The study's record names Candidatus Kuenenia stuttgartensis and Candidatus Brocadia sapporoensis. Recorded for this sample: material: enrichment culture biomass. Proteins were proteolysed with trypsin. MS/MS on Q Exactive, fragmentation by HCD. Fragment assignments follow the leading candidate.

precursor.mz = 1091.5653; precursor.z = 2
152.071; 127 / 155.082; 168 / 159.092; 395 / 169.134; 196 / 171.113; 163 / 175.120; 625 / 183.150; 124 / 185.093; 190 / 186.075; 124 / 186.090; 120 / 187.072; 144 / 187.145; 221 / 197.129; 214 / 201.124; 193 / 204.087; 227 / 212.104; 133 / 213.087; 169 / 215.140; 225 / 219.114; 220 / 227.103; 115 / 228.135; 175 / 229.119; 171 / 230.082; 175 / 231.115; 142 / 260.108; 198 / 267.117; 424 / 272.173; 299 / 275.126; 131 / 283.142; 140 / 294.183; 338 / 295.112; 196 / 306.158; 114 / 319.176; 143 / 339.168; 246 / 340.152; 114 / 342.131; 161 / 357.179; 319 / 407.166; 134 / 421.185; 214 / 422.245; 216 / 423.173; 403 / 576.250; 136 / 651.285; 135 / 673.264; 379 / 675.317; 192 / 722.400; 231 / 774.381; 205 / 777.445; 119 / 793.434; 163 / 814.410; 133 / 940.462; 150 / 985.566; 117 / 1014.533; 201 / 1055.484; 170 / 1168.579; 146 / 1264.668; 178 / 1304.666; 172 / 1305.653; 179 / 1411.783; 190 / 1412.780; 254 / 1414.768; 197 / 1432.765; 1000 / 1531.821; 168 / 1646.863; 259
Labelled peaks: 228.135 [int(VGA)]; 267.117 [a2]; 294.183 [y2]; 295.112 [b2]; 306.158 [int(PAH)]; 357.179 [int(QID)]; 422.245 [y4]; 423.173 [b3]; 651.285 [b5]; 814.410 [y8]; 1014.533 [y10]; 1055.484 [b9]; 1168.579 [b10]; 1264.668 [y12]; 1414.768 [y14-H2O]; 1432.765 [y14]; 1531.821 [y15]; 1646.863 [y16]
Ranking:
1. YMQIDVPAHITVGALEGAFK, carrying a sodium ion in place of a proton (+21.982 Da) at an undetermined site - fairly confident, 90%